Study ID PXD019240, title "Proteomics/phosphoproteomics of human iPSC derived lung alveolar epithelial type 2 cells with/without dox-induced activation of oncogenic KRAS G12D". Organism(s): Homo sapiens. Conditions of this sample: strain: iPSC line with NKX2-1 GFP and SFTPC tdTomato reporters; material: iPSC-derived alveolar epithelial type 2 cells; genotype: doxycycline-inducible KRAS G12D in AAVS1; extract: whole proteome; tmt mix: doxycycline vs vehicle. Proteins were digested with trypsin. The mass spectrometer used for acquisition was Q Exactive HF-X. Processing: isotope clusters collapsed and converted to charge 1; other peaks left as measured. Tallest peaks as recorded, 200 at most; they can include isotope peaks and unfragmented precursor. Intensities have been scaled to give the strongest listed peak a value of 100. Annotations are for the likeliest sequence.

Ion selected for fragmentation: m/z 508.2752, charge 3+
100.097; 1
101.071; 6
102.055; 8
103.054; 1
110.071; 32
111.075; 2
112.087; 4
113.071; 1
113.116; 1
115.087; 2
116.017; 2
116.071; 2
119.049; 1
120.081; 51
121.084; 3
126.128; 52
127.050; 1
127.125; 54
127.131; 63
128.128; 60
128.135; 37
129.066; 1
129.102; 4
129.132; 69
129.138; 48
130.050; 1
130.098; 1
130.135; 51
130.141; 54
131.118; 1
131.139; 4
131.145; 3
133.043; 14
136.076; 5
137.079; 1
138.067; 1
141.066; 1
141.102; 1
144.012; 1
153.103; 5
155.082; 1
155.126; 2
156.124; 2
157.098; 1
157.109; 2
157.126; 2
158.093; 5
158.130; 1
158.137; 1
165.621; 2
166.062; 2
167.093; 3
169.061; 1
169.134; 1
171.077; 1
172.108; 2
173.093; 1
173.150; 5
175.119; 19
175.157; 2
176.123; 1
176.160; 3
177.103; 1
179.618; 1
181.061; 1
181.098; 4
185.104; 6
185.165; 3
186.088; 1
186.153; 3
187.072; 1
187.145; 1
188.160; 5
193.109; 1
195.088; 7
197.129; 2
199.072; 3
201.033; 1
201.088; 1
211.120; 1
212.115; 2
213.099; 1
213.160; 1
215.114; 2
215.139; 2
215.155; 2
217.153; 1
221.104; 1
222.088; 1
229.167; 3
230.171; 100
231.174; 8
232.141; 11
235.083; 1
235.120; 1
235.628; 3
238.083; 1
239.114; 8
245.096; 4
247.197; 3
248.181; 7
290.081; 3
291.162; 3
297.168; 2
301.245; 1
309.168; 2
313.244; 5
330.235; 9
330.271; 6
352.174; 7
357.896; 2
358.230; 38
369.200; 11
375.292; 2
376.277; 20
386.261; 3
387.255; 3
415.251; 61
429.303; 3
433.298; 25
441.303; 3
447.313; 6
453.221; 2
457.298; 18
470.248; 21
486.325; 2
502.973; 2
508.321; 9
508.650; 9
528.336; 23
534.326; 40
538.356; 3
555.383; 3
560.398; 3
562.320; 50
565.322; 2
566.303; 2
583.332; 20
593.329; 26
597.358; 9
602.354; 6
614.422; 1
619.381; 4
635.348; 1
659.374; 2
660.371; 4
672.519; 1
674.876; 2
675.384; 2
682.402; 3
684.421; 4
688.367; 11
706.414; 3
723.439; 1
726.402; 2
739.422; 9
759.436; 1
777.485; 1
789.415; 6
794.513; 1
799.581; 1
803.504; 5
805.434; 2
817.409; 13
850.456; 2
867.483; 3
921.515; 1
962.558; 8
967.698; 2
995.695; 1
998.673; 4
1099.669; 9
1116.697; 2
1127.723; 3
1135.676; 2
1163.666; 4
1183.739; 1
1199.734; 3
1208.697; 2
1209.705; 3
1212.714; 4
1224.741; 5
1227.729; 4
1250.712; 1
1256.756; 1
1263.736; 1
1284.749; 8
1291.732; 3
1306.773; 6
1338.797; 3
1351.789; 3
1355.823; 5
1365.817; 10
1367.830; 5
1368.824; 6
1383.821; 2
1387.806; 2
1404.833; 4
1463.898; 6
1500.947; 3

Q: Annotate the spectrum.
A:
- immonium Q, 101.071
- immonium E, 102.055
- reporter ion, 126.128
- reporter ion, 127.125
- reporter ion, 127.131
- reporter ion, 128.128
- reporter ion, 128.135
- reporter ion, 129.132
- reporter ion, 129.138
- reporter ion, 130.135
- reporter ion, 130.141
- reporter ion, 131.139
- reporter ion, 131.145
- immonium C(cam), 133.043
- y2++, 217.153
- intact tag, 230.171
- intact tag M+1, 231.174
- y3++, 297.168
- a1+, 330.235
- b1+, 358.230
- y1+, 376.277
- a2+, 429.303
- y2+, 433.298
- b2+, 457.298
- b3+, 528.336
- y3+, 593.329
- a4+, 660.371
- b4+, 688.367
- y4+, 706.414
- a5+, 789.415
- b5+, 817.409

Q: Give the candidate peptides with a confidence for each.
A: {"(+229.16)-QVAC(+57.02)EIC(+57.02)GK(+229.16)": 0.99}

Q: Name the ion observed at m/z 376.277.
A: Identity of m/z 376.277: y1+ - the last residue (K), charge 1+.